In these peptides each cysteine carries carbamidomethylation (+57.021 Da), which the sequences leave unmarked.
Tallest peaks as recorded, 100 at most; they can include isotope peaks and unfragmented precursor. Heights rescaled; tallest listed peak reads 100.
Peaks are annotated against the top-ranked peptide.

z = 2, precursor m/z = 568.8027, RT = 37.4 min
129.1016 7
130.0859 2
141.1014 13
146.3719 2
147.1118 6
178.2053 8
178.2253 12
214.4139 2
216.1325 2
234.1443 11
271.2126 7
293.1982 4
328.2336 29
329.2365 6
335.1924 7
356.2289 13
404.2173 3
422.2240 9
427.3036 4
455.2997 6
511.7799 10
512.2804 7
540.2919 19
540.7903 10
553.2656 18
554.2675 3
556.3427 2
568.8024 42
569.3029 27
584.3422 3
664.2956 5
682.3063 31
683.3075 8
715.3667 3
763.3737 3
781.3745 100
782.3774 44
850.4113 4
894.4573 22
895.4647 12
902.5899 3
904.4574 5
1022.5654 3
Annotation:
- 147.1118: y1
- 234.1443: y2
- 335.1924: y3
- 422.2240: y4
- 553.2656: y5
- 682.3063: y6
- 781.3745: y7
- 894.4573: y8
- 356.2289: b2
- 455.2997: b3
- 584.3422: b4
- 129.1016: y1-H2O
- 130.0859: y1-NH3
- 216.1325: y2-H2O
- 404.2173: y4-H2O
- 664.2956: y6-H2O
- 328.2336: a2
- 427.3036: a3
- 556.3427: a4
- 568.8024: p 2+
- 329.2365: a2 M+1
- 554.2675: y5 M+1
- 569.3029: p 2+ M+1
- 683.3075: y6 M+1
- 782.3774: y7 M+1
- 895.4647: y8 M+1
Peptide: K(+114.04)IVEMSTSK (prob. 99%)
PTMs: a diglycine remnant of ubiquitin on K1
Chemical formula: C47H85N13O17S
Theoretical neutral mass: 1135.5907 Da
Precursor error: +0.1 ppm
Backbone bonds with an ion: 8 of 8
Neutral mass: 1135.591 Da
Residues whose order the peaks leave open: none

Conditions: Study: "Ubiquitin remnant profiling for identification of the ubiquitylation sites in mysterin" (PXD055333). The sample under study is from Homo sapiens. Sample conditions: strain: HEK293T; material: cells; genotype: mysterin RZ finger mutant (H4509A) overexpression; extract: K-ε-GG ubiquitin remnant peptide enrichment. Proteins were proteolysed with trypsin. Note that the data were acquired on Orbitrap Fusion Lumos with HCD fragmentation.